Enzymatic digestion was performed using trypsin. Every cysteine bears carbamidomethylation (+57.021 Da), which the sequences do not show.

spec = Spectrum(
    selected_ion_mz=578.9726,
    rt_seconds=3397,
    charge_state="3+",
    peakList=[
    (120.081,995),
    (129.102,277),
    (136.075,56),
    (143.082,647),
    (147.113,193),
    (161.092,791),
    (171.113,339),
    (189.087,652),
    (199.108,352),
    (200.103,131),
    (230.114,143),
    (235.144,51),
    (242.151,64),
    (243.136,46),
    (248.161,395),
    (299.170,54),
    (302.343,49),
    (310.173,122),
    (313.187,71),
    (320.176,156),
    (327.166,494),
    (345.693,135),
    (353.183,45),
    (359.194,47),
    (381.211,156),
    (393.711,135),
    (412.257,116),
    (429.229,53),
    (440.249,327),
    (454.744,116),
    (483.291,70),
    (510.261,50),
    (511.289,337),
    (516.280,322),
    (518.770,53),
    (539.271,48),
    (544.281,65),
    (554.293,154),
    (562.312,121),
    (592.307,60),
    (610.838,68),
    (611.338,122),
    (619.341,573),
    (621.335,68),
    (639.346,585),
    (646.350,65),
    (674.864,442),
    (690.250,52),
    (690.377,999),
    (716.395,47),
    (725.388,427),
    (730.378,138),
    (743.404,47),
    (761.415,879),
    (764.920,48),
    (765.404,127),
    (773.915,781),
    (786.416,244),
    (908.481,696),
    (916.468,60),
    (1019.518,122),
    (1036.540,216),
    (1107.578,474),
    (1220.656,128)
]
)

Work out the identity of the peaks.
147.113 y1 +K, 248.161 y2 +T, 619.341 y6, 310.173 y6++, 690.377 y7 +A, 345.693 y7++, 761.415 y8 +A, 381.211 y8++, 908.481 y9 +F, 454.744 y9++, 1036.540 y10 +Q, 518.770 y10++, 1107.578 y11 +A, 554.293 y11++, 1220.656 y12 +I, 610.838 y12++, 646.350 y13++ +A, 674.864 y14++ +G, 725.388 y15++ +T, 773.915 y16++ +P, 516.280 y16+++, 189.087 b2 +ST, 129.102 y1-H2O, 359.194 y3-H2O, 743.404 y8-H2O, 1019.518 y10-NH3, 510.261 y10-NH3++, 765.404 y16-NH3++, 161.092 a2, 143.082 int AA, 171.113 int TP-CO, 199.108 int TP, 200.103 int AQ, 230.114 int TGA, 242.151 int GAI, 313.187 int IAQ, 327.166 int PTGA, 440.249 int PTGAI, 511.289 int PTGAIA, 120.081 immonium F

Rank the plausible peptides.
{"STPTGAIAQFAAGGKETK": "high"}